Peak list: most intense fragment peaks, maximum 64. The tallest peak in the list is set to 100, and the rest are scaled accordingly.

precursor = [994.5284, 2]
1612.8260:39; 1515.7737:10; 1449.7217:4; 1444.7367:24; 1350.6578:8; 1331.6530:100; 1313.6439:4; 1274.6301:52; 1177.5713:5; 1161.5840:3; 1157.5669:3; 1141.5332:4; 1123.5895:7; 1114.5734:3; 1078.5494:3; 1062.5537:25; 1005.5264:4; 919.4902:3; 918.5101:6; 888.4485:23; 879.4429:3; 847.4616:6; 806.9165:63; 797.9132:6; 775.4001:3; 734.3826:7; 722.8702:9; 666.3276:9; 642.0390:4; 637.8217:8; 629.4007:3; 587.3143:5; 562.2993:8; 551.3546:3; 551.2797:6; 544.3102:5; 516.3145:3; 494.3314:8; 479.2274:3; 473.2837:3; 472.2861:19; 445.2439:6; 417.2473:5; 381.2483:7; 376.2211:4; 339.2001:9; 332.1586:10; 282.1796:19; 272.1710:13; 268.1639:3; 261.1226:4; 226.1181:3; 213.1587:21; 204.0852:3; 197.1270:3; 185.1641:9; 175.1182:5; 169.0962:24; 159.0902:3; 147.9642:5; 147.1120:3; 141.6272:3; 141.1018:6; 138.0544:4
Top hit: VLYPALGPDGSALFDTVPR
Estimated probability: 0.99
Formula: C92H142N22O27
Calculated mass: 1987.0415 Da
Cleavages seen: 15 of 18
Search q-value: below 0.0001
Order taken from the database: V1-L2, S11-A12, T16-V17
What each peak is:
m/z 1331.6530: y13
m/z 806.9165: y16(2+)
m/z 1274.6301: y12
m/z 1612.8260: y16
m/z 1062.5537: y10
m/z 1444.7367: y14
m/z 169.0962: int. PA
m/z 888.4485: y17(2+)
m/z 213.1587: b2
m/z 282.1796: int. PAL
m/z 472.2861: y4
m/z 272.1710: y2
m/z 1515.7737: y15
m/z 332.1586: int. YPA
m/z 185.1641: a2
m/z 666.3276: y13(2+)
m/z 339.2001: int. PALG
m/z 722.8702: y14(2+)
m/z 637.8217: y12(2+)
m/z 734.3826: y6
m/z 141.1018: int. PA-CO
m/z 797.9132: y16-H2O(2+)
m/z 445.2439: int. LYPA
m/z 847.4616: y7
m/z 551.2797: int. PALGPD
m/z 587.3143: y5
m/z 544.3102: b5
m/z 1177.5713: y11
m/z 175.1182: y1
m/z 1005.5264: y9
m/z 376.2211: b3
m/z 261.1226: int. YP
m/z 1313.6439: y13-H2O
m/z 516.3145: a5
m/z 879.4429: y17-H2O(2+)
m/z 197.1270: int. VP
m/z 268.1639: int. LGP

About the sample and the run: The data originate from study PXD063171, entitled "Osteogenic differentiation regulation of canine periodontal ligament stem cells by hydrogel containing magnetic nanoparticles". The sample was taken from Canis lupus lupus. Experimental condition: material: periodontal ligament stem cells. Enzymatic digestion was performed using trypsin. These spectra were measured on Q Exactive.